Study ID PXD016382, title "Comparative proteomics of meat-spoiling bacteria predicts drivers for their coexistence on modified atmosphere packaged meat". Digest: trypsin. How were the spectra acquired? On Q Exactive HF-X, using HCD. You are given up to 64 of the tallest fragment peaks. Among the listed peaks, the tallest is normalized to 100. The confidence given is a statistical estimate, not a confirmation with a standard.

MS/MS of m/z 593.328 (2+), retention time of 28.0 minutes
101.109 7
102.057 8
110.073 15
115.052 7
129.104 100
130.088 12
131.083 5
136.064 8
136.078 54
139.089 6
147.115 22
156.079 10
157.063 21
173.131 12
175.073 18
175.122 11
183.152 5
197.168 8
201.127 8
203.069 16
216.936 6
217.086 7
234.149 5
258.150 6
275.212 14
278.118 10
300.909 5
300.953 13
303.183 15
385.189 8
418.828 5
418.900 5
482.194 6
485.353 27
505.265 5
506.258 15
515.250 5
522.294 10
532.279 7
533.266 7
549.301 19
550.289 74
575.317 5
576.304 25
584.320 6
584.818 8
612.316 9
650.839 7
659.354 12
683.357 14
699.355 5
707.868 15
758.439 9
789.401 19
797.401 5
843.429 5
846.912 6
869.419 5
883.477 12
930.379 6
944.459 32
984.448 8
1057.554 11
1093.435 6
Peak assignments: 147.115 -> y1 +K | 944.459 -> y8 | 1057.554 -> y9 +I | 797.401 -> b7 | 130.088 -> y1-NH3 | 258.150 -> y2-H2O | 101.109 -> a1 | 584.320 -> prec-H2O(2+) | 110.073 -> imm(H) | 584.818 -> prec-H2O(2+) 13C
Top candidate: KITGMEHIEK [fairly high, 90%]
Matched intensity: 14%
Bonds covered: 4 of 9
Species: Brochothrix thermosphacta
Measured neutral mass: 1184.641 Da